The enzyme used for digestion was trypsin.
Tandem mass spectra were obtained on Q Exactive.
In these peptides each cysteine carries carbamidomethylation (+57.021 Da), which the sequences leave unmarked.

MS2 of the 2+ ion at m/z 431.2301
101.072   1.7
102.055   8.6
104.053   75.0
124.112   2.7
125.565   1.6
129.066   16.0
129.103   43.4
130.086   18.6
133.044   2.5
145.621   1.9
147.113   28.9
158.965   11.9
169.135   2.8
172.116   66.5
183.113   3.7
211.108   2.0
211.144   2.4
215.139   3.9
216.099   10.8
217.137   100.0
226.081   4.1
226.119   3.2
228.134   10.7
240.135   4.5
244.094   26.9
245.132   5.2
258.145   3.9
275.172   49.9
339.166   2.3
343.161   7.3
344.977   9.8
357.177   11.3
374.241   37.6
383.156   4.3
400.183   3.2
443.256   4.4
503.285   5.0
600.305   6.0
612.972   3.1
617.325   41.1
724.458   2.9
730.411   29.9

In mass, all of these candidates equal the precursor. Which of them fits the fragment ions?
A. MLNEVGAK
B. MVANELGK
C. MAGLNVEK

Best fit: A

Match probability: 99%
Peak assignments: 101.072 [internal-GA-CO]; 102.055 [imm E]; 104.053 [imm M]; 129.066 [internal-GA]; 129.103 [y1-H2O]; 130.086 [y1-NH3]; 147.113 [y1]; 216.099 [internal-NE-CO]; 217.137 [a2]; 226.081 [internal-NE-H2O]; 228.134 [internal-LN]; 244.094 [internal-NE]; 245.132 [b2]; 258.145 [y3-NH3]; 275.172 [y3]; 339.166 [internal-LNE-H2O]; 343.161 [internal-NEV]; 357.177 [internal-LNE]; 374.241 [y4]; 400.183 [internal-NEVG]; 503.285 [y5]; 600.305 [y6-NH3]; 617.325 [y6]; 730.411 [y7]